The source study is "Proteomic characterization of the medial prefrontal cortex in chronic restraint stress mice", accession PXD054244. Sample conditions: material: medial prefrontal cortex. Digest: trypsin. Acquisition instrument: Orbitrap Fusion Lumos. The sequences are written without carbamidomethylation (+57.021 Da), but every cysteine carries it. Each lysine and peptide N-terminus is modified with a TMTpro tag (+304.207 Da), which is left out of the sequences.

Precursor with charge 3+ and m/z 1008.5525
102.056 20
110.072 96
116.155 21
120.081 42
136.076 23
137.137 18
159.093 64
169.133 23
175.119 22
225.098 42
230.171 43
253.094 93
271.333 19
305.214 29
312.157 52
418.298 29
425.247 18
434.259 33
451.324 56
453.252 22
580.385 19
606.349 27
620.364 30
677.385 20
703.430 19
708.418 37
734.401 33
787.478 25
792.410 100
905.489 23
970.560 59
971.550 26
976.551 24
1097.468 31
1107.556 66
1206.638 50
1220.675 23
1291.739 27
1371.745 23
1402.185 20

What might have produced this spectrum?
1) EATADISDVWLNLAHIYVEQK (0.99)

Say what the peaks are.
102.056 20 Imm-E
110.072 96 Imm-H
116.155 21 ?
120.081 42 ?
136.076 23 Imm-Y
137.137 18 ?
159.093 64 Imm-W
169.133 23 ?
175.119 22 ?
225.098 42 ?
230.171 43 ?
253.094 93 ?
271.333 19 ?
305.214 29 intact tag
312.157 52 ?
418.298 29 ?
425.247 18 ?
434.259 33 b1
451.324 56 y1
453.252 22 ?
580.385 19 ?
606.349 27 b3
620.364 30 ?
677.385 20 b4
703.430 19 ?
708.418 37 y3
734.401 33 ?
787.478 25 ?
792.410 100 b5
905.489 23 b6
970.560 59 y5
971.550 26 ?
976.551 24 ?
1097.468 31 ?
1107.556 66 b8
1206.638 50 b9
1220.675 23 ?
1291.739 27 y8
1371.745 23 ?
1402.185 20 ?

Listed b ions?
b1, b3, b4, b5, b6, b8 and b9.

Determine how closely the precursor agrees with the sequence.
+3.2 ppm, based on a calculated m/z of 1008.5493.

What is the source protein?
RNA polymerase-associated protein CTR9 homolog (Ctr9, Q62018), residues 675 to 695.

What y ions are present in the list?
y1, y3, y5 and y8.